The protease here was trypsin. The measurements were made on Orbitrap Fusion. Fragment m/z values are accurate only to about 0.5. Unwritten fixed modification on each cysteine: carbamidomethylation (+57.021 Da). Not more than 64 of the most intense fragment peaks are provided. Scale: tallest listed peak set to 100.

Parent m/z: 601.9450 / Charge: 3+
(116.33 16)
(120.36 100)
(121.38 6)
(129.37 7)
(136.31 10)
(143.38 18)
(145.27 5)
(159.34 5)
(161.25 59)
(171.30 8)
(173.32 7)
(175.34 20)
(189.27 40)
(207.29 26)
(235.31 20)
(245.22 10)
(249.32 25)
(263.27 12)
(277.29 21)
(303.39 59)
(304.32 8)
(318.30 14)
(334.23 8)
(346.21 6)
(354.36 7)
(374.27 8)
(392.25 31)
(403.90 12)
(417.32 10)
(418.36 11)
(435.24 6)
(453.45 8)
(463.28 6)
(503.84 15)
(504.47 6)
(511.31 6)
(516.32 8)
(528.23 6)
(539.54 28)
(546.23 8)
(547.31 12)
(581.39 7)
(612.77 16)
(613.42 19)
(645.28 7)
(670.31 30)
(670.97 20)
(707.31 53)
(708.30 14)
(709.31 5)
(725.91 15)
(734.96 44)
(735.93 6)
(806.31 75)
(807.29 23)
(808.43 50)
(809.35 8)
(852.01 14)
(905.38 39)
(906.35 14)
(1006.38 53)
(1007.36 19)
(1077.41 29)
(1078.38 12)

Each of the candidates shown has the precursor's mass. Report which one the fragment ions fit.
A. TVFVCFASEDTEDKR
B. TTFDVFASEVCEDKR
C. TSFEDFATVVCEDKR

C fits best. Matching the b and y ions to the spectrum gives 5 for A, 11 for B and 20 for C.

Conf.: 99%
Peak labels:
120.36,F immonium
161.25,a2
189.27,b2
303.39,y2
403.90,y6++
418.36,y3
453.45,y7++
503.84,y8++
539.54,y9++ or y13+++
547.31,y4
612.77,y10++
670.31,y11++
707.31,y5
708.30,y5 isotope
725.91,y12-H2O++
734.96,y12++
806.31,y6
807.29,y6 isotope
808.43,y13++
852.01,y14++
905.38,y7
906.35,y7 isotope
1006.38,y8
1007.36,y8 isotope
1077.41,y9
1078.38,y9 isotope